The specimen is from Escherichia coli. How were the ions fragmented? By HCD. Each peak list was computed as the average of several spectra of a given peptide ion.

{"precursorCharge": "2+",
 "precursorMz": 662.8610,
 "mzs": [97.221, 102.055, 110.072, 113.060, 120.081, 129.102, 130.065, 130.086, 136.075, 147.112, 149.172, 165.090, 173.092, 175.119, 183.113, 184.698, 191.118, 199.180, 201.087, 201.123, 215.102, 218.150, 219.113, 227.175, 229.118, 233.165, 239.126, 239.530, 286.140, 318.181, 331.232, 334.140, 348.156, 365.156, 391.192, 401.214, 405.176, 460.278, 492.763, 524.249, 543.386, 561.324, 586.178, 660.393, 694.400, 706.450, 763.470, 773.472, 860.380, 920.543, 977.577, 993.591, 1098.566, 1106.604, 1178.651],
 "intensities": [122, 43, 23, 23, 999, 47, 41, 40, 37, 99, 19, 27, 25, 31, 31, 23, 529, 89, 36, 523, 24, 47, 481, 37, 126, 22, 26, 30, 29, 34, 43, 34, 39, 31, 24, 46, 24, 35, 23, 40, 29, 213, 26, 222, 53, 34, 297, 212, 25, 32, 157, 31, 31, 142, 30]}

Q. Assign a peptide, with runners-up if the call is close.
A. FAEGFLVTEIAK
Probability correct: 0.99

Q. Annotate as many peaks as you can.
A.
y1 147.112
y2 218.150
y3 331.232
y4 460.278
y5 561.324
y6 660.393
y7 773.472
y8 920.543
y9 977.577
y10 1106.604
b2 219.113
b3 348.156
b4 405.176
y1-H2O 129.102
y1-NH3 130.086
y2-NH3 201.123
a2 191.118
int AE-CO 173.092
int AE 201.087
int GFL 318.181
int EGF 334.140
immonium E 102.055
immonium F 120.081